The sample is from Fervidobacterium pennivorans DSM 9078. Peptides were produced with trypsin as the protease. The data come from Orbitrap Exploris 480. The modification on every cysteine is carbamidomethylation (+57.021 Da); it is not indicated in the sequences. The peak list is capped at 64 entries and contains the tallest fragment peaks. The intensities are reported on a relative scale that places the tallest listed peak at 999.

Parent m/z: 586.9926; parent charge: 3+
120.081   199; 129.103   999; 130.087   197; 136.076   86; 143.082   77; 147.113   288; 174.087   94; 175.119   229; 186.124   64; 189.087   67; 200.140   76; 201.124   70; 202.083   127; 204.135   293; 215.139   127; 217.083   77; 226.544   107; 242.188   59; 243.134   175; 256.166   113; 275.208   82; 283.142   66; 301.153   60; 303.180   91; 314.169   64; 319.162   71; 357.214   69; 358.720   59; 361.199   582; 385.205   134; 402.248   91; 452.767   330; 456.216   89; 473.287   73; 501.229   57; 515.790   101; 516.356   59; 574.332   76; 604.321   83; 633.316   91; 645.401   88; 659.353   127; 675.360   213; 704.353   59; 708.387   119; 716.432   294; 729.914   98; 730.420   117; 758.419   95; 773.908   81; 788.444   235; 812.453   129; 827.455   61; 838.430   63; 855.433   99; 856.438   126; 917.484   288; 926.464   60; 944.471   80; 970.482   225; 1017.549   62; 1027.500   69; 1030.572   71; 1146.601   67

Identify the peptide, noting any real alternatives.
NSVAKLEDSVAELQKK (high)

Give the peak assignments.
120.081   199 n/a; 129.103   999 y1-H2O; 130.087   197 y1-NH3; 136.076   86 n/a; 143.082   77 n/a; 147.113   288 y1; 174.087   94 a2; 175.119   229 n/a; 186.124   64 n/a; 189.087   67 n/a; 200.140   76 n/a; 201.124   70 n/a; 202.083   127 b2; 204.135   293 n/a; 215.139   127 n/a; 217.083   77 n/a; 226.544   107 n/a; 242.188   59 n/a; 243.134   175 n/a; 256.166   113 n/a; 275.208   82 y2; 283.142   66 b3-H2O; 301.153   60 b3; 303.180   91 n/a; 314.169   64 n/a; 319.162   71 n/a; 357.214   69 n/a; 358.720   59 y6²⁺; 361.199   582 n/a; 385.205   134 n/a; 402.248   91 n/a; 452.767   330 n/a; 456.216   89 n/a; 473.287   73 n/a; 501.229   57 n/a; 515.790   101 n/a; 516.356   59 y4; 574.332   76 n/a; 604.321   83 n/a; 633.316   91 n/a; 645.401   88 y5; 659.353   127 n/a; 675.360   213 n/a; 704.353   59 n/a; 708.387   119 n/a; 716.432   294 y6; 729.914   98 y13²⁺; 730.420   117 y13²⁺+i; 758.419   95 n/a; 773.908   81 n/a; 788.444   235 n/a; 812.453   129 n/a; 827.455   61 n/a; 838.430   63 n/a; 855.433   99 n/a; 856.438   126 n/a; 917.484   288 n/a; 926.464   60 b9-H2O; 944.471   80 b9; 970.482   225 n/a; 1017.549   62 y9; 1027.500   69 n/a; 1030.572   71 n/a; 1146.601   67 y10